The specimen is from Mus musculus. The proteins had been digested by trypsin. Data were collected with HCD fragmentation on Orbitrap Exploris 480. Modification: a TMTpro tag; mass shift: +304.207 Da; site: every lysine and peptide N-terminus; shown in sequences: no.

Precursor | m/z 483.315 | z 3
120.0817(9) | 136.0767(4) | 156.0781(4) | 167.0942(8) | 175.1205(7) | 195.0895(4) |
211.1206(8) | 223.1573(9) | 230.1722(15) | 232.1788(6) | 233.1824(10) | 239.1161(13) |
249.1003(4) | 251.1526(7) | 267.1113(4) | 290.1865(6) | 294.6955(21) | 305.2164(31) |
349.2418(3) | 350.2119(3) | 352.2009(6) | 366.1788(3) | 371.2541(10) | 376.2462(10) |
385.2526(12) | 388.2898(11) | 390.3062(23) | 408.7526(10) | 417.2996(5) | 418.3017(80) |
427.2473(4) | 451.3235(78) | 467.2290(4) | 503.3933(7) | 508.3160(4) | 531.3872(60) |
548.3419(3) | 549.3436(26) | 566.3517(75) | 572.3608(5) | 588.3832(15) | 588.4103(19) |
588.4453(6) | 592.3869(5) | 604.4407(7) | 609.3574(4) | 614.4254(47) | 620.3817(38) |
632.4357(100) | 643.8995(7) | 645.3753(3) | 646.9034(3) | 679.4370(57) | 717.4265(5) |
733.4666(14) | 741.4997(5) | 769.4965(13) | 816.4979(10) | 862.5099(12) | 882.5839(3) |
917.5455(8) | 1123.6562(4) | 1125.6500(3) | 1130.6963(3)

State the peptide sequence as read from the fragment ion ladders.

Precursor m/z 483.315 at 3+ works out to 1446.923 Da neutral mass.

y fragments, read from the C-terminus, starting with one water and one proton (19.018):
y1 451.3235: +432.3057 = K(+304.21)
y2 566.3517: +115.0282 = D
y3 679.4370: +113.0853 = L/I
y4 816.4979: +137.0609 = H
y5 917.5455: +101.0476 = T
Last y -> MH+ (whole peptide): 530.38 = possibly L/I + L/I, after taking off the terminal +304.21

b series, read from the N-terminus, beginning at a proton (1.007):
b1 418.3017: +417.2944 = L/I with the terminal +304.21
b2 531.3872: +113.0855 = L/I
b3 632.4357: +101.0485 = T
b4 769.4965: +137.0608 = H
b5 882.5839: +113.0874 = L/I
Last b -> MH+ - H2O (whole peptide): 547.34 = a gap consistent with D + K(+304.21)

With a calculated mass of 1446.906 Da, LITHLDK is the matched peptide. The ladders do not distinguish L from I.

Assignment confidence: 0.99
Labelled peaks: 211.1206 internal TH-CO; 223.1573 internal HL-CO; 239.1161 internal TH; 251.1526 internal HL; 305.2164 tag ion; 352.2009 internal ITH; 366.1788 internal HLD; 376.2462 b4-H2O++; 385.2526 b4++; 390.3062 a1; 408.7526 y4++; 418.3017 b1; 451.3235 y1; 467.2290 internal THLD; 503.3933 a2; 531.3872 b2; 548.3419 y2-H2O; 566.3517 y2; 604.4407 a3; 614.4254 b3-H2O; 632.4357 b3; 679.4370 y3; 741.4997 a4; 769.4965 b4; 816.4979 y4; 882.5839 b5; 917.5455 y5
Apparently also in the isolation window: LMALEHK/3 at m/z 483.97, with 549.3436 b2; 588.3832 y2; 620.3817 b3; 717.4265 y3; 733.4666 b4; 862.5099 b5